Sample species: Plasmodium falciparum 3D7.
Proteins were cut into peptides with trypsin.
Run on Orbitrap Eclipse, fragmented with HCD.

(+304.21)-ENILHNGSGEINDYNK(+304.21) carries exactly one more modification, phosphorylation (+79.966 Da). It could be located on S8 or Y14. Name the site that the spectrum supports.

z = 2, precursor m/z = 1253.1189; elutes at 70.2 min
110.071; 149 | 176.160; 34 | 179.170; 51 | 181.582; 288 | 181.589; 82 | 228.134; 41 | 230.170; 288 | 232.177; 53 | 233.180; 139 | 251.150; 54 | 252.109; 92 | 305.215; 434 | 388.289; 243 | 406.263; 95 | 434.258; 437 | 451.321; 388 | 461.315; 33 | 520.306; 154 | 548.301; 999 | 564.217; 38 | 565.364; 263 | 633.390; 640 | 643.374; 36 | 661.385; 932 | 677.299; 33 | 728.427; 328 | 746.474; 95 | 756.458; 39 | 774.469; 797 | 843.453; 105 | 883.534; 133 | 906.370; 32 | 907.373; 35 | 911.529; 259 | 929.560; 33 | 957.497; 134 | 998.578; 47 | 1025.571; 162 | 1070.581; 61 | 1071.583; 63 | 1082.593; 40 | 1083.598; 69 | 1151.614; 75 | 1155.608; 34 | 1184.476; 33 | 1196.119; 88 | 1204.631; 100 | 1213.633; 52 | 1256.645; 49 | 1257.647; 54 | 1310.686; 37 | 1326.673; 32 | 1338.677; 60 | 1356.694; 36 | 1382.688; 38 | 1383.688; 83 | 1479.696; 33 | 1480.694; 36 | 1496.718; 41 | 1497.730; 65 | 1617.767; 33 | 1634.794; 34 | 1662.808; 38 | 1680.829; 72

The site is S8, that is, (+304.21)-ENILHNGS(+79.97)GEINDYNK(+304.21). Looking at y3 at 728.427, y4 at 843.453 and y5 at 957.497, the match is with S8, not with Y14.

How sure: 0.99
Explained peaks:
  110.071 imm(H)
  228.134 internal NI
  251.150 internal LH
  252.109 internal HN
  305.215 whole tag
  406.263 a1
  434.258 b1
  451.321 y1
  520.306 a2
  548.301 b2
  565.364 y2
  633.390 a3
  643.374 b3-H2O
  661.385 b3
  728.427 y3
  746.474 a4
  756.458 b4-H2O
  774.469 b4
  843.453 y4
  883.534 a5
  911.529 b5
  957.497 y5
  1025.571 b6
  1070.581 y6
  1071.583 y6 isotope
  1082.593 b7
  1151.614 b8-H3PO4
  1256.645 y8
  1257.647 y8 isotope
  1382.688 y10-H3PO4